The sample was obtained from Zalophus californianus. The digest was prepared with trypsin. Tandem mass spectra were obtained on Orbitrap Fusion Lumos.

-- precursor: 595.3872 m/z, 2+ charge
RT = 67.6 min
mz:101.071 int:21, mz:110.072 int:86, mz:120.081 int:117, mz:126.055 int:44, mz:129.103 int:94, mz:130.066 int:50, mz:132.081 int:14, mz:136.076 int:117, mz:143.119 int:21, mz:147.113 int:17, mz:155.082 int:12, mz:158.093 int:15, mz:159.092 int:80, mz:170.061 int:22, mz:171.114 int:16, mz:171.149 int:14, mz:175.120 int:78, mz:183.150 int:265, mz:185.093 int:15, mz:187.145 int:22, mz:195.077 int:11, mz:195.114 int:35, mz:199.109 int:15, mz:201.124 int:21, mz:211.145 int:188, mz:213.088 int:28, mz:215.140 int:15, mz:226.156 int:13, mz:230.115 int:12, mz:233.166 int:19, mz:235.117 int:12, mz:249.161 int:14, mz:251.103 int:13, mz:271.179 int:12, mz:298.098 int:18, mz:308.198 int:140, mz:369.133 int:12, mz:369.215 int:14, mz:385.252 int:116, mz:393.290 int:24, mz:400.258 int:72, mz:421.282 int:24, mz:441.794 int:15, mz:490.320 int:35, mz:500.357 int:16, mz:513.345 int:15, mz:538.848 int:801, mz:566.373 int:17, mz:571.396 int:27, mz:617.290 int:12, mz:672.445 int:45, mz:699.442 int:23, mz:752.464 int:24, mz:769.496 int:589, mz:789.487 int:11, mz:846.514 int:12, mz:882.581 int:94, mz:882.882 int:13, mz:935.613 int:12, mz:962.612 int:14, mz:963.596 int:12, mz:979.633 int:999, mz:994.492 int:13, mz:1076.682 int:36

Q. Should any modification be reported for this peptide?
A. None.

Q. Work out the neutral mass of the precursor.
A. That works out to 1188.760 Da: (m/z − 1.00728) × 2.

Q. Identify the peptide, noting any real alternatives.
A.
  IPPLPTAVLLR (confidence 99%)

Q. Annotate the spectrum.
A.
175.120 y1
500.357 y4
571.396 y5
672.445 y6
769.496 y7
385.252 y7^2+
882.581 y8
441.794 y8^2+
979.633 y9
490.320 y9^2+
1076.682 y10
538.848 y10^2+
211.145 b2
308.198 b3
421.282 b4
789.487 b8
158.093 y1-NH3
271.179 y2-NH3
752.464 y7-NH3
962.612 y9-NH3
183.150 a2
393.290 a4
143.119 int(AV-CO)
171.114 int(AV)
195.114 int(PP)
199.109 int(PT)
369.215 int(PTAV)
Looks chimeric with: ETLFSVIPGVK [z=2] - y1 147.113, y4 400.258, y5 513.345, y7 699.442, y8 846.514